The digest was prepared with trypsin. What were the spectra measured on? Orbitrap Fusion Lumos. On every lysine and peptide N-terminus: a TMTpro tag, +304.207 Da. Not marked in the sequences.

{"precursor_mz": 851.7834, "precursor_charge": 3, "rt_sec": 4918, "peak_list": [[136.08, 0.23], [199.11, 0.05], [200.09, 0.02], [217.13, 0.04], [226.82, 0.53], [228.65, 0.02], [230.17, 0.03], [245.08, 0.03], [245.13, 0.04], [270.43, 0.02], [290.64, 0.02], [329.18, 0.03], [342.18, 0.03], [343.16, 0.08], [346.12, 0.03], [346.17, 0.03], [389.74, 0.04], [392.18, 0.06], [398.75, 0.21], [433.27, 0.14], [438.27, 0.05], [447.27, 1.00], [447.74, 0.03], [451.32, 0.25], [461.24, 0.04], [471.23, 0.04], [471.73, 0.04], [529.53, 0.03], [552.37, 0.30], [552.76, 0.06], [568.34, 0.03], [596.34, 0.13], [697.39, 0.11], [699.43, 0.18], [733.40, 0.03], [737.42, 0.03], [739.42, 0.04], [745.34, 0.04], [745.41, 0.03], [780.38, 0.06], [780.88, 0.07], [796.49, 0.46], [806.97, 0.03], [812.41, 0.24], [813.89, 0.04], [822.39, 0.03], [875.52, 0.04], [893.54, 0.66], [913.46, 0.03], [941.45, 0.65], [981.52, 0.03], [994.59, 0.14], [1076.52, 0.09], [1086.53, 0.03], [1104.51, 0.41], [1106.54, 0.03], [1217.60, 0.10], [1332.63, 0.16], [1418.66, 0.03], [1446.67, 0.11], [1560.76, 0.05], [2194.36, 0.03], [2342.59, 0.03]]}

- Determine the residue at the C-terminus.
  Lysine, symbol K.

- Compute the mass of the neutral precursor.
  Taking the proton mass 1.00728 off the m/z and then multiplying by 3 gives 2552.328 Da.

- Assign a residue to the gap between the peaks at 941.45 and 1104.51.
  It works out to 163.06, which fits tyrosine (Y) (residue mass 163.06).

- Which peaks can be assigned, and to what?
  447.27: y5^2, 893.54: y5, 941.45: b5, 796.49: y4, 1104.51: b6, 552.37: y2, 451.32: y1, 812.41: b4, 136.08: immonium Y, 398.75: y4^2, 699.43: y3, 1332.63: b8, 994.59: y6, 433.27: b1, 596.34: b2, 1446.67: b9, 697.39: b3, 1217.60: b7, 1076.52: a6, 343.16: internal-LDN, 392.18: internal-YLD, 438.27: y5-H2O^2, 199.11: internal-TP, 245.13: internal-PF, 217.13: internal-PF-CO, 389.74: y4-H2O^2, 346.12: internal-TDE, 245.08: internal-DE, 329.18: internal-NIT, 568.34: a2, 346.17: internal-PFT, 913.46: a5, 342.18: internal-PPF

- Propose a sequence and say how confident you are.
    QYTDEYLDNITPPFTK	almost certain, 99%

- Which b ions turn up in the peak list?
  b1, b2, b3, b4, b5, b6, b7, b8 and b9.

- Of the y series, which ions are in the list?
  y1, y2, y3, y4, y5 and y6.

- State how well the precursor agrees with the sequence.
  Calculated m/z 851.7838 implies an error of -0.5 ppm.